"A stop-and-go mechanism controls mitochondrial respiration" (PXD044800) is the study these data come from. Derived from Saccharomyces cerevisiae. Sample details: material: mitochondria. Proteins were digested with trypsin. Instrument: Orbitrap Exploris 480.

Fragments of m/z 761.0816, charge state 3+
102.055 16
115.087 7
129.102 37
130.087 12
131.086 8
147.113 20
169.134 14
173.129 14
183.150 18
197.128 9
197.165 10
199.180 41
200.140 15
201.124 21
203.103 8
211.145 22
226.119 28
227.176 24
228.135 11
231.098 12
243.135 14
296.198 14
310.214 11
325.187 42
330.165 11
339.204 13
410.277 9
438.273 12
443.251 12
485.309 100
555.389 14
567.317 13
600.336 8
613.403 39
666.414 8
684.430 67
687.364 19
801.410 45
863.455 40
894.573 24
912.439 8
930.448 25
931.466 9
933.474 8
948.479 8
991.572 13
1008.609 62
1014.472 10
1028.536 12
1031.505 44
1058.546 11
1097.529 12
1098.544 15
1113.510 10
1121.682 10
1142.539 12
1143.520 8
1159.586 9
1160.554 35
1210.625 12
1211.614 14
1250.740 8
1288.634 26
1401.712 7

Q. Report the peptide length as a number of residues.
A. 20 residues long.

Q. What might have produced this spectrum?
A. KILSLEPLNIETENSDPQLK, very strong

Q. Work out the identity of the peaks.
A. 102.06: immonium E, 129.10: y1-H2O, 130.09: y1-NH3, 147.11: y1, 169.13: b3-H2O(2+), 173.13: internal-LS-CO, 183.15: internal-PL-CO, 199.18: internal-IL-CO, 200.14: internal-LN-CO, 201.12: internal-LS, 203.10: internal-ET-CO, 211.15: internal-PL, 226.12: internal-PQ, 227.18: internal-IL, 228.14: internal-LN, 231.10: internal-ET, 243.14: internal-LE, 325.19: internal-PLN, 330.17: internal-SLE, 339.20: internal-PQL, 438.27: internal-PLNI, 443.25: internal-LSLE, 485.31: y4, 555.39: b5, 567.32: internal-PLNIE, 600.34: y5, 666.41: b6-H2O, 684.43: b6, 687.36: y6, 801.41: y7, 894.57: b8, 912.44: y8-H2O, 930.45: y8, 991.57: b9-NH3, 1008.61: b9, 1014.47: y9-NH3, 1031.51: y9, 1121.68: b10, 1142.54: y10-H2O, 1143.52: y10-NH3, 1160.55: y10, 1250.74: b11

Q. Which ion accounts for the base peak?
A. At m/z 485.309: y4, corresponding to the last 4 residues (PQLK), charge 1+.

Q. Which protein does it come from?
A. MICOS complex subunit MIC60 (MIC60, P36112), residues 128 to 147.